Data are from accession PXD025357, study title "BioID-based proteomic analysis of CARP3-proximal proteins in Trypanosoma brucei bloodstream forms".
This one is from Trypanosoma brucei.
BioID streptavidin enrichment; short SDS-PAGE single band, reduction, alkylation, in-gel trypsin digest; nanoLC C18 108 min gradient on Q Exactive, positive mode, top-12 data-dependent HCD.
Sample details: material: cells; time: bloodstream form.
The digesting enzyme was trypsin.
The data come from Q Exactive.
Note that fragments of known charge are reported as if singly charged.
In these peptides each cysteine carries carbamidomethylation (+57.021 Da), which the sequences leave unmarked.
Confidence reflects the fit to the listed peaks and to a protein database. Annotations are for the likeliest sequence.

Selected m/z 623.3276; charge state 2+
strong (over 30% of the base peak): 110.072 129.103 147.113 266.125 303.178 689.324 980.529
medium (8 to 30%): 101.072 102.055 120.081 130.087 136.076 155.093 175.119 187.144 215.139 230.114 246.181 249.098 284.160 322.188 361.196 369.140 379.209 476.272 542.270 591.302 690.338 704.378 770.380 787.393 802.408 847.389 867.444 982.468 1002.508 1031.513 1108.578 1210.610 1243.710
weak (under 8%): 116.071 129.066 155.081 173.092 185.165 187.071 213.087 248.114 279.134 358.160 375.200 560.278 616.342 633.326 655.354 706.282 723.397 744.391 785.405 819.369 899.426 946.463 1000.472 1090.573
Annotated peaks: 175.12: y1+ | 689.32: y6+ | 802.41: y7+ | 1031.51: y9+ | 215.14: b2+ | 187.14: a2+ | 101.07: imm. Q | 102.06: imm. E
Peptide matches: {"TLTQLGEEQAR": "90%"}
Modifications: none
Theoretical neutral mass: 1244.6361 Da
Bond coverage: 4 of 10
Neutral mass: 1244.641 Da
Order not fixed by the main ion series: T1-L2, T3-Q4, G6-A10